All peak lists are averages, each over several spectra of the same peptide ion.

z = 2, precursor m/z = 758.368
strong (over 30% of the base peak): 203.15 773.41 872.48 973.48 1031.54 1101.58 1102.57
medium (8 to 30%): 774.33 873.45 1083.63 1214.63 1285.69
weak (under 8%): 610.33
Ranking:
* TEALAGTVANNPDDK (prob. 90%)
Elemental formula: C62H102N18O26
Calculated monoisotopic mass: 1514.7213 Da
Protein match: Isochorismate synthase MenF (menF, P38051)
Species: Escherichia coli
Order not shown by the fragments: T1-E2, A5-G6, A9-K15
Peak identities: 203.15 a(2), 773.41 y(7), 774.33 y(7) iso1, 872.48 y(8), 873.45 y(8) iso1, 973.48 y(9), 1083.63 y(11)-H2O, 1101.58 y(11), 1102.57 y(11) iso1, 1214.63 y(12), 1285.69 y(13)

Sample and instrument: organism=Escherichia coli. Fragment ions were generated by HCD. MS2 resolution: low (0.5 m/z tolerance).